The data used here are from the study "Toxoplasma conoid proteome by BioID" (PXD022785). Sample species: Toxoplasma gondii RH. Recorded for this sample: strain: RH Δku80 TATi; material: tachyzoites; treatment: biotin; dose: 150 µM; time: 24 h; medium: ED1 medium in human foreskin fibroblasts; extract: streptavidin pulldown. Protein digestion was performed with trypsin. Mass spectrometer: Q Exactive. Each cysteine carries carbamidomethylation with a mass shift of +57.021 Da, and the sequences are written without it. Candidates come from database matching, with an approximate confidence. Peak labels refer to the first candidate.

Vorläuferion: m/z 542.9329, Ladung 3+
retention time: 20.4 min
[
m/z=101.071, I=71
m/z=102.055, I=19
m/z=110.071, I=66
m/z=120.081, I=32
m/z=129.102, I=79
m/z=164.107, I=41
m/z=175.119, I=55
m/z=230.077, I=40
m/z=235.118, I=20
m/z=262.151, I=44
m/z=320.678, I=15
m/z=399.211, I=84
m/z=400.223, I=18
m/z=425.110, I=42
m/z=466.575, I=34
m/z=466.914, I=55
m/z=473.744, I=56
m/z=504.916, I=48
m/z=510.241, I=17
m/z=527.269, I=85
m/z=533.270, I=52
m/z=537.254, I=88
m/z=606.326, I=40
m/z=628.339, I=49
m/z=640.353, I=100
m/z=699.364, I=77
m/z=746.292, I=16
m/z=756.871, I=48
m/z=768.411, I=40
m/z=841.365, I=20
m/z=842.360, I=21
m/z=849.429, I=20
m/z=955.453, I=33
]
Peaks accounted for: 175.119 y1, 262.151 y2, 399.211 y3, 527.269 y4, 640.353 y5, 320.678 y5^2, 768.411 y6, 606.326 y10^2, 699.364 y12^2, 466.575 y12^3, 756.871 y13^2, 504.916 y13^3, 230.077 b2, 746.292 b7, 510.241 y4-NH3, 841.365 b8-H2O, 842.360 b8-NH3, 537.254 prec-NH3^3, 101.071 Q immonium, 102.055 E immonium, 110.071 H immonium
Putative peptide: NDGEKDSLQLQHSR - 99%
PTMs: none | Mass error: +0.7 ppm | Bonds covered: 10 of 13 | From protein: Noc2p family protein (BN1205_074070, B9QB60) | Species: Toxoplasma gondii | Precursor neutral mass: 1625.777 Da | Residues the ladder does not order: G3-E4, K5-S7